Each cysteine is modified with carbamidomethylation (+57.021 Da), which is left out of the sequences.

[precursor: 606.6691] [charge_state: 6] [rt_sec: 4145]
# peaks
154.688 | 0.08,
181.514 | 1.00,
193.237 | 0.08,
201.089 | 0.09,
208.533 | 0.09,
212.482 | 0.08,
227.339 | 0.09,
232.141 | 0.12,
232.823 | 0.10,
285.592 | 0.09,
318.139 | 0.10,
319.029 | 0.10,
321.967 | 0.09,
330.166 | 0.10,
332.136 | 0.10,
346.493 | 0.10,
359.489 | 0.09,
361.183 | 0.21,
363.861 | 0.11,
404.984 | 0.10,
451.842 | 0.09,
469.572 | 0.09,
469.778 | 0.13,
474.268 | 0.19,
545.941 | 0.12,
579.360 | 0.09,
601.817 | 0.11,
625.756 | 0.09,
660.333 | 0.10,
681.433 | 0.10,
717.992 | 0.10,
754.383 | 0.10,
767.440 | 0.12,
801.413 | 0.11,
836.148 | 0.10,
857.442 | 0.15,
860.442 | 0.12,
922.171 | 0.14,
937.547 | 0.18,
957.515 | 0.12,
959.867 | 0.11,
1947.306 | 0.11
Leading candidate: SLERLPAVALALLCEHEVGLLAAAHAGLVGELEGR [0.60]
Neutral mass: 3633.971 Da
What each peak is: 232.141 (y2), 330.166 (b3), 361.183 (y3), 474.268 (y4), 660.333 (y6), 767.440 (b7), 937.547 (b9)

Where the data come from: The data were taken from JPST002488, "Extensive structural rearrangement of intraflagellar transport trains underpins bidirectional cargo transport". Sample: Chlamydomonas reinhardtii. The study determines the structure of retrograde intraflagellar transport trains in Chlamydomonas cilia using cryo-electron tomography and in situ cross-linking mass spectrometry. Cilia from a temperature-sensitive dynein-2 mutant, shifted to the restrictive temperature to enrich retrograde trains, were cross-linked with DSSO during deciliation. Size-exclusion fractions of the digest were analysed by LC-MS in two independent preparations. Sample details: strain: CC-4422 (dhc1b-3, mt+); genotype: dhc1b-3 temperature-sensitive dynein-2 heavy chain mutant; material: cilia; treatment: 34 °C for 10 hours, in situ DSSO cross-linking; medium: Tris-acetate-phosphate (TAP); extract: DSSO cross-linked peptides, size exclusion chromatography fraction; fraction: SEC A3. Proteolytic enzyme: trypsin. Spectra from Orbitrap Eclipse.